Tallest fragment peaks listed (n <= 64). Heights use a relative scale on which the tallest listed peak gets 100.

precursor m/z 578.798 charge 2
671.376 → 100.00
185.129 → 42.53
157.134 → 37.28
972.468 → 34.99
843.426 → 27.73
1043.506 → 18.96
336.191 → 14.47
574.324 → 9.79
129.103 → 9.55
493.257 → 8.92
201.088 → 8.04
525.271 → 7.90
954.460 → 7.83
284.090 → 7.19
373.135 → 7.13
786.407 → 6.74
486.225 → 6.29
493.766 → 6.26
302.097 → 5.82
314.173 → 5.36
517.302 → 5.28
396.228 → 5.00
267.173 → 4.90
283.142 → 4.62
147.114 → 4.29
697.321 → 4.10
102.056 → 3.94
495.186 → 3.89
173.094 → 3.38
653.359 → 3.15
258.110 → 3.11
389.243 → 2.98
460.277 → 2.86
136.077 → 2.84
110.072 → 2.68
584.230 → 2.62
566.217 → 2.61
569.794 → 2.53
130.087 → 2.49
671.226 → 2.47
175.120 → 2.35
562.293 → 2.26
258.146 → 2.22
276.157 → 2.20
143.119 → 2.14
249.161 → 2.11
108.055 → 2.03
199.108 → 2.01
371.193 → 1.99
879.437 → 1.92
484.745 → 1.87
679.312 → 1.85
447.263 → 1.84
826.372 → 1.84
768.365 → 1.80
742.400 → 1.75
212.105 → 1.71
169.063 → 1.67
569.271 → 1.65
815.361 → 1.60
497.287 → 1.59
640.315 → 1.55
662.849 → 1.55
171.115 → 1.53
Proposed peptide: LAEGDPGGALEK (99%)
Modified residues: none
Elemental formula: C49H81N13O19
Backbone bonds with an ion: 11 of 11
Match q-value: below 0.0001
Observed mass: 1155.581 Da
Residues the ladder does not order: none
Annotated peaks: imm(E) at 102.056; y1-H2O at 129.103; y1-NH3 at 130.087; y1 at 147.114; a2 at 157.134; AE-CO internal at 173.094; b2 at 185.129; AE internal at 201.088; PGG internal at 212.105; AEG internal at 258.110; y2-H2O at 258.146; y2 at 276.157; PGGA internal at 283.142; b3 at 314.173; y7^2 at 336.191; b4 at 371.193; AEGD internal at 373.135; y3 at 389.243; PGGAL internal at 396.228; y4 at 460.277; b5 at 486.225; y5 at 517.302; PGGALE internal at 525.271; parent-H2O^2 at 569.794; y6 at 574.324; y7-H2O at 653.359; y7 at 671.376; b8-H2O at 679.312; b8 at 697.321; b9 at 768.365; y8 at 786.407; y9 at 843.426; y10-H2O at 954.460; y10 at 972.468; y11 at 1043.506

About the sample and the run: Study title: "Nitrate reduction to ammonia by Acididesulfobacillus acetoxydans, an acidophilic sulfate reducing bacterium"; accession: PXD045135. Sample: Acididesulfobacillus acetoxydans. Sample details: strain: DSM 29876; material: cells; medium: anoxic basal medium with glycerol and yeast extract; time: mid-exponential phase; treatment: sulfate as electron acceptor (20 mM sulfate). The digesting enzyme was trypsin. Instrument: Orbitrap Exploris 480 (fragmentation by HCD).